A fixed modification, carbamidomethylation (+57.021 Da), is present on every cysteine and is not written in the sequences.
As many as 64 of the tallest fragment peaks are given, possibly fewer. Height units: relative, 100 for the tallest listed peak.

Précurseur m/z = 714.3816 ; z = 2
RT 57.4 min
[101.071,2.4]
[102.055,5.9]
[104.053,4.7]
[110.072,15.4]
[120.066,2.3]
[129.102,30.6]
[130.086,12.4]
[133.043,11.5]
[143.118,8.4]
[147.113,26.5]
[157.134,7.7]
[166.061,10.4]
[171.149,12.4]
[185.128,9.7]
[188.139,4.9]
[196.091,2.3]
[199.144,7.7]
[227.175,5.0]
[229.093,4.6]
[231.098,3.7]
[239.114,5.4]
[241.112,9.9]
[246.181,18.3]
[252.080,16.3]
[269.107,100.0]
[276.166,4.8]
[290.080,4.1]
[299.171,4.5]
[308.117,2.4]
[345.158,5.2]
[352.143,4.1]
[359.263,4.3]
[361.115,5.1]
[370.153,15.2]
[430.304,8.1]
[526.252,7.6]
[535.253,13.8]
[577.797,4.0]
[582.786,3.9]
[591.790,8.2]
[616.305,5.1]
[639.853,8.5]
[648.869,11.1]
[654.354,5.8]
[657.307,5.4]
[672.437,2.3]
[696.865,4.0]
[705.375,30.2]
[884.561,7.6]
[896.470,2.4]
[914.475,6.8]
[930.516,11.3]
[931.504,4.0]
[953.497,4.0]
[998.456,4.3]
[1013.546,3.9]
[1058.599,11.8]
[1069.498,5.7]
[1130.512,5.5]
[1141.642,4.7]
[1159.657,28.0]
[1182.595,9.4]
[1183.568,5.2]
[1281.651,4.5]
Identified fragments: 147.113 [y1 +K]; 246.181 [y2 +V]; 359.263 [y3 +L]; 430.304 [y4 +A]; 672.437 [y6 +LE]; 930.516 [y8 +EE]; 1058.599 [y9 +K]; 1159.657 [y10 +T]; 648.869 [y11++ +H]; 269.107 [b2 +MH]; 370.153 [b3 +T]; 998.456 [b8]; 1069.498 [b9 +A]; 535.253 [b9++]; 1182.595 [b10 +L]; 591.790 [b10++]; 1281.651 [b11 +V]; 129.102 [y1-H2O]; 130.086 [y1-NH3]; 1141.642 [y10-H2O]; 639.853 [y11-H2O++]; 352.143 [b3-H2O]; 526.252 [b9-H2O++]; 582.786 [b10-H2O++]; 241.112 [a2]; 705.375 [prec-H2O++]; 157.134 [int. AL-CO]; 185.128 [int. AL]; 239.114 [int. HT]; 102.055 [imm E]; 104.053 [imm M]; 110.072 [imm H]
Sequence: MHTKEELEALVK [99%]
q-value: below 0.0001
Residues the ladder does not order: L7-E8

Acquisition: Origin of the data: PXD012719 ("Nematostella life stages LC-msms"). Sampled organism(s): Nematostella vectensis. Peptides were generated by digestion with trypsin. The measurements used Q Exactive as the mass spectrometer and HCD for fragmentation.